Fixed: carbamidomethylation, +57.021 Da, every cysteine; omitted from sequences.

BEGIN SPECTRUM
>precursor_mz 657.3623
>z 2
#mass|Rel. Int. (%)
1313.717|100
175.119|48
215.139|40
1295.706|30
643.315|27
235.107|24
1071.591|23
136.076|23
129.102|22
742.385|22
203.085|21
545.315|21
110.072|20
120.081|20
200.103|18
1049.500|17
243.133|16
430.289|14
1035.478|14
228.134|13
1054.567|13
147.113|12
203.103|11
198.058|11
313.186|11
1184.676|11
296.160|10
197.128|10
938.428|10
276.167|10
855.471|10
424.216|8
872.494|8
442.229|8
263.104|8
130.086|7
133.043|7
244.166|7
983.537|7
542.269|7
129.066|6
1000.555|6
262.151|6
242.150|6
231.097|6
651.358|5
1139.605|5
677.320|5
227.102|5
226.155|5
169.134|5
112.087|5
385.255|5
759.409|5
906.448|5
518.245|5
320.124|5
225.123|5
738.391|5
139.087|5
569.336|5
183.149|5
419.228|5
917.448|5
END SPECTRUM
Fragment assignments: y1 +R 175.119, y3 +VR 430.289, y4 +D 545.315, y6 +VD 759.409, y7 +L 872.494, y8 +Q 1000.555, y9 +A 1071.591, y10 +I 1184.676, b2 +EI 243.133, b4 +AQ 442.229, b10 1139.605, y5-NH3 643.315, y6-NH3 742.385, y7-NH3 855.471, y9-NH3 1054.567, b2-H2O 225.123, b3-H2O 296.160, b4-H2O 424.216, a2 215.139, parent 1313.717, internal-IAQ 313.186, imm(R-NH3) 112.087
Peptide call: EIAQLVDDVRR
How sure: secure
Chemical formula: C55H96N18O19
Calculated monoisotopic mass: 1312.7099 Da
Precursor mass error: +0.1 ppm
Intensity explained: 49%
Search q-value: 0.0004
Measured neutral mass: 1312.710 Da
Order not fixed by the main ion series: V6-D7, V9-R10

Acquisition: Organisms in this study: Spodoptera frugiperda and Trichoplusia ni. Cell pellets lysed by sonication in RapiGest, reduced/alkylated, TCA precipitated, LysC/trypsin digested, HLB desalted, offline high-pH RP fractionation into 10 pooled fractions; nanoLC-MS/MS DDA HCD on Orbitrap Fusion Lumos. Proteins were cut into peptides with trypsin. Fragment peaks have been charge-reduced to 1+ wherever their charge could be determined.